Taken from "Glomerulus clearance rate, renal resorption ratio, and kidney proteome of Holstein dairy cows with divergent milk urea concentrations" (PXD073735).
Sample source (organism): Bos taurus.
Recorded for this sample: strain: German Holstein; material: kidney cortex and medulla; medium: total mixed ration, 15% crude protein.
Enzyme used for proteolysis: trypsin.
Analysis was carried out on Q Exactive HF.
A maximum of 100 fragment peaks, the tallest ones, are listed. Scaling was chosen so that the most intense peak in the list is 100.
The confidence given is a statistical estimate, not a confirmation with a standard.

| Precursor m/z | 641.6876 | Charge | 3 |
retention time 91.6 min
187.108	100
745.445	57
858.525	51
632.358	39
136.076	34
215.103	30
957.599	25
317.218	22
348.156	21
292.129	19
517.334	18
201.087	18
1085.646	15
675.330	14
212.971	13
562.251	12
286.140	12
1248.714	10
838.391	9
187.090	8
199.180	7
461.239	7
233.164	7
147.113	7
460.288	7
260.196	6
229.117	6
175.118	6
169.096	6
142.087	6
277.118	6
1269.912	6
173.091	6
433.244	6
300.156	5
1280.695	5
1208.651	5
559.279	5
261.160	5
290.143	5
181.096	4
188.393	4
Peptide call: DVAEFLYQVLLDSIGLK
ID confidence: 99%
Modifications: none
Formula: C90H143N19O27
Precursor error: +0.5 ppm
Backbone bonds with an ion: 13 of 16
Observed mass: 1922.041 Da
Residues the ladder does not order: D1-V2, E4-F5, S13-I14
Peak assignments:
147.113 y1
260.196 y2
317.218 y3
517.334 y5
632.358 y6
745.445 y7
858.525 y8
957.599 y9
1085.646 y10
1248.714 y11
215.103 b2
286.140 b3
562.251 b5
675.330 b6
838.391 b7
187.108 a2
173.091 AE-CO internal
201.087 AE internal
229.117 LD internal
233.164 FL-CO internal
261.160 FL internal
277.118 EF internal
292.129 YQ internal
300.156 VAE internal
348.156 AEF internal
461.239 AEFL internal
136.076 immonium Y